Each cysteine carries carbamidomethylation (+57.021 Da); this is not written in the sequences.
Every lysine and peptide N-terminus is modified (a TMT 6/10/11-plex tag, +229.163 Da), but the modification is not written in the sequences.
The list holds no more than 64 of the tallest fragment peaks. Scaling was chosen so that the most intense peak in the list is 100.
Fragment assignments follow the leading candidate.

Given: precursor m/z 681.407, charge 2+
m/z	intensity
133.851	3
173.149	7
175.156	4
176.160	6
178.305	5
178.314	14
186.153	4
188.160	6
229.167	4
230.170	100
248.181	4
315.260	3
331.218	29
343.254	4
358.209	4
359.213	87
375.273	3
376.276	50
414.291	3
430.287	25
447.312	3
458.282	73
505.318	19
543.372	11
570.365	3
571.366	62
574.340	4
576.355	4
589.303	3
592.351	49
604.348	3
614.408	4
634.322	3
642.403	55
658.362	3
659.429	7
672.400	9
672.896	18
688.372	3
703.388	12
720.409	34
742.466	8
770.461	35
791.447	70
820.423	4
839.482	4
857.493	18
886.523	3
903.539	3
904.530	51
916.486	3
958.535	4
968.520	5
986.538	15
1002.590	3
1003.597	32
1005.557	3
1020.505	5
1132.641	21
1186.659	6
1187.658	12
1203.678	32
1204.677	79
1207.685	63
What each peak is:
376.276 → y1 +K
505.318 → y2 +E
592.351 → y3 +S
720.409 → y4 +Q
791.447 → y5 +A
904.530 → y6 +L
1003.597 → y7 +V
359.213 → b1 +E
458.282 → b2 +V
571.366 → b3 +L
642.403 → b4 +A
770.461 → b5 +Q
857.493 → b6 +S
986.538 → b7 +E
574.340 → y3-H2O
703.388 → y4-NH3
886.523 → y6-H2O
839.482 → b6-H2O
968.520 → b7-H2O
331.218 → a1
430.287 → a2
543.372 → a3
614.408 → a4
742.466 → a5
958.535 → a7
672.400 → precursor-H2O^2+
672.896 → precursor-NH3^2+
230.170 → intact tag
Proposed peptides:
  EVLAQSEK (very strong, 99%)
Elemental formula: C54[13C]8H106N12[15N]2O19; Calculated mass: 1360.7968 Da; Bonds covered: 7 of 7; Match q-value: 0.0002; Observed mass: 1360.799 Da; Residues the ladder does not order: none

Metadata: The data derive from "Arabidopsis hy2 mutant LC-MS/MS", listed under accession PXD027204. Material from Arabidopsis thaliana was analysed. Conditions of this sample: strain: Col-4; material: seedlings; genotype: wild type; medium: half-strength Murashige and Skoog, 1% sucrose, agar; fraction: 5. Proteins were cut into peptides with trypsin. Spectra were recorded on Orbitrap Fusion Lumos using HCD fragmentation.